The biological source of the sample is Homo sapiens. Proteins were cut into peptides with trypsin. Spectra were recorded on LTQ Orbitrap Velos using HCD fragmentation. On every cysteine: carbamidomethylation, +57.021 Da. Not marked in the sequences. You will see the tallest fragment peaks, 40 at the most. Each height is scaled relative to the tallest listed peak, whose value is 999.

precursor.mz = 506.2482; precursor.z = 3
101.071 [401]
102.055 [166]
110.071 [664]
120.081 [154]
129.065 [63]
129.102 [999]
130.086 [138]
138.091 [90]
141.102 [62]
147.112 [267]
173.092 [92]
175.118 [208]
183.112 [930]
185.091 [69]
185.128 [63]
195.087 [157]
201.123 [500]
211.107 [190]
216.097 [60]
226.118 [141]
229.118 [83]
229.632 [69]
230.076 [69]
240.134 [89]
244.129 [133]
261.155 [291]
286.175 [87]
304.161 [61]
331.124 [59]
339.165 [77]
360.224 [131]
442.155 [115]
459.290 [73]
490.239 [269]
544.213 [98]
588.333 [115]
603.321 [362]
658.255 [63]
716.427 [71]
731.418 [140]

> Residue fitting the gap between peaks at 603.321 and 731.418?
The residue matching the gap of 128.097 is lysine (K), residue mass 128.095.

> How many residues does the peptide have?
Number of residues: 12.

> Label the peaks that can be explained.
175.118 y1 +R, 304.161 y2 +E, 490.239 y3 +W, 603.321 y4 +L, 731.418 y5 +K, 195.087 b2 +HG, 544.213 b5 +FSD, 658.255 b6 +N, 101.071 immonium Q, 102.055 immonium E, 110.071 immonium H, 120.081 immonium F

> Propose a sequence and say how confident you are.
HGFSDNQKLWER
Est. probability: 99%
Other candidates: none found
Likely also present: EVQTNDLKEVVNK (3+, m/z 505.94): 147.112 y1, 229.118 b2, 261.155 y2, 360.224 y3, 459.290 y4, 588.333 y5, 716.427 y6